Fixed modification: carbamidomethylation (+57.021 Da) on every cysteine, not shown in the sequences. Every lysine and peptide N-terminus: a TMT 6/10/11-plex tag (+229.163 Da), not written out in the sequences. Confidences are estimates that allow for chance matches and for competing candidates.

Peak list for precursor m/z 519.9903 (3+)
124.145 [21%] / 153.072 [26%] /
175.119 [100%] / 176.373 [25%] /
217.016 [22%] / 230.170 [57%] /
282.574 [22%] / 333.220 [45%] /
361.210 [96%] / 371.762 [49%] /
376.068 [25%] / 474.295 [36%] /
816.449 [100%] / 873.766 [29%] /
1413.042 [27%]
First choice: MLQVDPLKR
Confidence: 99%
Chemical formula: C64[13C]8H126N16[15N]2O17S | Theoretical neutral mass: 1556.9478 Da | Cleavages seen: 4 of 8 | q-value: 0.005 | Source protein: 5'-AMP-activated protein kinase catalytic subunit alpha-2 (PRKAA2, P54646) | Precursor neutral mass: 1556.949 Da | Termini: one end was not made by the enzyme | Order not fixed by the main ion series: Q3-D5, P6-K8
Ion assignments:
- 816.449: b5
- 175.119: y1
- 361.210: b1
- 230.170: intact tag
- 371.762: y4++
- 333.220: a1
- 474.295: b2

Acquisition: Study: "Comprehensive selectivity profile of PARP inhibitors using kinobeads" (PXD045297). The biological source of the sample is Homo sapiens. The sample: material: lysate mix of HEK293, K-562, HepG2 cells and placenta; method: kinobeads pull-down, TMT labelled. Enzyme used for proteolysis: trypsin.